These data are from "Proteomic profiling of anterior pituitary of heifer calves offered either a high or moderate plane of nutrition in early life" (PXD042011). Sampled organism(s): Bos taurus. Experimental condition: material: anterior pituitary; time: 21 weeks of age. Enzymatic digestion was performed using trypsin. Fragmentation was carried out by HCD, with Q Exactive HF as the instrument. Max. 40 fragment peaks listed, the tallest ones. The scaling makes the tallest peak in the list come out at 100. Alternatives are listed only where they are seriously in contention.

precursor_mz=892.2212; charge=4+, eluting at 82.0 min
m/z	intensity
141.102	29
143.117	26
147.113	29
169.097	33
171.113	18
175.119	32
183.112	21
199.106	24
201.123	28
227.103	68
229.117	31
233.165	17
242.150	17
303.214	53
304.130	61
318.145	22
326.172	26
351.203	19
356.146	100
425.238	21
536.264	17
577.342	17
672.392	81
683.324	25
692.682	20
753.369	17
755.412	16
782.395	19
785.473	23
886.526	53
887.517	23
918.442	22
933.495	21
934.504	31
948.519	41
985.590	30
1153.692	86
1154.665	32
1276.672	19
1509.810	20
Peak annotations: y1 147.11, y6 672.39, y7 785.47, y8 886.53, y9 985.59, y11 1153.69, y11²⁺ 577.34, b2 229.12, b6 683.32, b7 782.40, a2 201.12, VEP internal 326.17, EPE internal 356.15, PEVV internal 425.24
Proposed sequence: EVEPEVVAEGAPGRPVAELQPEEPAVTLPSEVLK
Conf.: 90%
Formula: C158H257N39O54
Precursor error: -0.2 ppm
Backbone bonds with an ion: 9 of 33
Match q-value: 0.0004
Protein: Mitochondrial proton/calcium exchanger protein (LETM1, Q0VCA3)
Location: 485-518
Organism: Bos taurus
Stretches of unproven order: E1-V2, E3-V6, A8-E23, P24-A25, P29-L33